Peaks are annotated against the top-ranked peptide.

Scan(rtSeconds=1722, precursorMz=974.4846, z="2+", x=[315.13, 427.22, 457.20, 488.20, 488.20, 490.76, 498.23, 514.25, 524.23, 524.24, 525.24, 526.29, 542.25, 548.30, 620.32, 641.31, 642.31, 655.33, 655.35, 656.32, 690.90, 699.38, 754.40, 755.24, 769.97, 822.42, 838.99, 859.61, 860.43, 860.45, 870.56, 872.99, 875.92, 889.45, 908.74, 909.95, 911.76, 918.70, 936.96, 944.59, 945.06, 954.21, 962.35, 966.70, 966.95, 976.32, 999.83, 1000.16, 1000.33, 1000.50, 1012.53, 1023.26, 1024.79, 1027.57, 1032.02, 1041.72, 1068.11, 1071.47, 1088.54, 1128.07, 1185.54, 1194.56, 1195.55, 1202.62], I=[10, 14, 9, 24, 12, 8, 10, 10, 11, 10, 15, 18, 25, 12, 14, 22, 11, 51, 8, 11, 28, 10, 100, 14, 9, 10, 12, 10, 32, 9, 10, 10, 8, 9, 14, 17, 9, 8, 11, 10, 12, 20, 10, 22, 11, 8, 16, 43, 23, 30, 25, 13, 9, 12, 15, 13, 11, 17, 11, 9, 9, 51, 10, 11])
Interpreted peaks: 754.40 b7+ | 655.33 b6+ | 1194.56 y12+ | 860.43 y17++ | 542.25 b5+ | 488.20 y5+ | 526.29 int(PSEIV) | 427.22 int(PSEI) | 524.24 b5-H2O+ | 514.25 a5+
Candidate peptides:
* IDPSEIVPEPKPASPGADE [0.90]
Mods: none
Share of listed intensity explained: 32%
Cleavages seen: 5 of 18
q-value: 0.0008
Source protein: Low-density lipoprotein receptor-related protein 2 (Lrp2, A2ARV4)
Residues: 4564-4582
Species: Mus musculus
Precursor neutral mass: 1946.955 Da
Residues the ladder does not order: I1-D2, P3-E5, P8-S14, P15-E19

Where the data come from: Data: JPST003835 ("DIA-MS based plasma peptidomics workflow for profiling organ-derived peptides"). Sampled organism(s): Mus musculus. Recorded for this sample: material: kidney; extract: endogenous peptide extract. The analysis was done without digesting the sample with a protease. The mass spectrometer used for acquisition was timsTOF HT.